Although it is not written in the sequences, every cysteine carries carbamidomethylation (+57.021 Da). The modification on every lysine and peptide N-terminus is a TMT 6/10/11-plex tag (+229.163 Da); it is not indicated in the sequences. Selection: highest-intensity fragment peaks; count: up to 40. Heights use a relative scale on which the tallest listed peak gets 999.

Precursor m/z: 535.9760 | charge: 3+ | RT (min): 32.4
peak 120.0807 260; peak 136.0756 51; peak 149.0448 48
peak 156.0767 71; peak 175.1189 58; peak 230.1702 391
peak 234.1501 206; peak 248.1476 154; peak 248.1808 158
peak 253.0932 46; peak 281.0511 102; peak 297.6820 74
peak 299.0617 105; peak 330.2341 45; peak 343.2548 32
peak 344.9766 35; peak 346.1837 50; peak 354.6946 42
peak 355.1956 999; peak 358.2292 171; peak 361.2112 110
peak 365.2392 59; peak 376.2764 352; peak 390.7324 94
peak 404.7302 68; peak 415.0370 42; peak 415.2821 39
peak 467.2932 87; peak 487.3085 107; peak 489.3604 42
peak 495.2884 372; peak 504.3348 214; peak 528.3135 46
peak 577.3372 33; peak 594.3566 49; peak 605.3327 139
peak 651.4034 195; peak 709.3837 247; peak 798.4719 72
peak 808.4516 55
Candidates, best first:
- QHVDVFFQK (0.99)
PTMs: only the fixed ones | Elemental formula: C70[13C]8H118N16[15N]2O18 | Precursor mass error: -1.2 ppm | Cleavages seen: 8 of 8 | Protein: A-type potassium channel modulatory protein KCNIP1 (Kcnip1, Q8R426) | Location: 184-192 | Precursor neutral mass: 1604.906 Da | Order taken from the database: none
Annotated peaks: 120.0807: imm(F), 230.1702: cleaved tag, 248.1476: b2^2+, 297.6820: b3^2+, 330.2341: a1, 355.1956: b4^2+, 358.2292: b1, 376.2764: y1, 404.7302: b5^2+, 467.2932: a2, 487.3085: y2-NH3, 495.2884: b2, 504.3348: y2, 594.3566: b3, 651.4034: y3, 709.3837: b4, 798.4719: y4, 808.4516: b5

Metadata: The specimen is from Rattus norvegicus. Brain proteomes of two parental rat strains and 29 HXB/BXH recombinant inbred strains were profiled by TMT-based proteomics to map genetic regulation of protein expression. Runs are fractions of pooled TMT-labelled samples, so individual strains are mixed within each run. Experimental condition: material: whole brain. Digest: trypsin. Instrument and fragmentation method: Orbitrap Fusion, HCD.